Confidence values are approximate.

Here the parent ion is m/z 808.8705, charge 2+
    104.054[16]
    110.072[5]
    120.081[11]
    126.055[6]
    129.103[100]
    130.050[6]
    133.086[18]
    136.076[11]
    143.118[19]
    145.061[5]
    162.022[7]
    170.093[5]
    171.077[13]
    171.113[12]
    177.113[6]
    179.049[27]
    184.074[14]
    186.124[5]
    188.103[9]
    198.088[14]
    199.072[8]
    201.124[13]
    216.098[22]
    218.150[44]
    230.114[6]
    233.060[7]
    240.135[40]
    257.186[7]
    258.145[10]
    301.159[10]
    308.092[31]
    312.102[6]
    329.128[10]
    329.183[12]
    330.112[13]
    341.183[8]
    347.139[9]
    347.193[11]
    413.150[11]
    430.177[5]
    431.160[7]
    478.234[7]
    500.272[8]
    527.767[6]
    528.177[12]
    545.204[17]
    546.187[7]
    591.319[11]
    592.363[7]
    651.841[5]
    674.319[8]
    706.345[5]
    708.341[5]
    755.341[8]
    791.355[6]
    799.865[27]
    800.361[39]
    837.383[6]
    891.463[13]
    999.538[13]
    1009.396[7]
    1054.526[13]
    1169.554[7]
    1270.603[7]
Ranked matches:
- QSMTDYGKDLMEKA, high
Mods: none | Formula: C67H109N17O25S2 | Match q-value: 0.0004 | Protein: Apolipoprotein A-II (Apoa2, P09813) | Measured neutral mass: 1615.726 Da | Stretches of unproven order: Q1-S2, G7-K8, K13-A14
Peak assignments:
| m/z | ion |
|---|---|
| 104.054 | immonium M |
| 136.076 | immonium Y |
| 186.124 | GK internal |
| 188.103 | a2 |
| 198.088 | b2-H2O |
| 199.072 | b2-NH3 |
| 201.124 | y2-NH3 |
| 216.098 | b2 |
| 218.150 | y2 |
| 240.135 | EK-H2O internal |
| 258.145 | EK internal |
| 329.128 | b3-H2O |
| 329.183 | y3-H2O |
| 330.112 | b3-NH3 |
| 347.139 | b3 |
| 347.193 | y3 |
| 430.177 | b4-H2O |
| 431.160 | b4-NH3 |
| 478.234 | y4 |
| 527.767 | y9++ |
| 545.204 | b5-H2O |
| 546.187 | b5-NH3 |
| 591.319 | y5 |
| 706.345 | y6 |
| 755.341 | b13-H2O++ |
| 799.865 | parent-H2O++ |
| 800.361 | parent-NH3++ |
| 891.463 | y8 |
| 1009.396 | b9-NH3 |
| 1054.526 | y9 |
| 1169.554 | y10 |
| 1270.603 | y11 |

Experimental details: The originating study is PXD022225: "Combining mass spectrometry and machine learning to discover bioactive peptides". Sampled organism(s): Mus musculus. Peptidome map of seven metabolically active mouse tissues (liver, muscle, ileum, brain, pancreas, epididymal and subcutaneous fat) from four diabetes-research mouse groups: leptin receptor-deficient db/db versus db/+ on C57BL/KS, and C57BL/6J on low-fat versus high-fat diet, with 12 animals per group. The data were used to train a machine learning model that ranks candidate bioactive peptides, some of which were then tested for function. The analysis was done without digesting the sample with a protease. Fragmentation was carried out by HCD.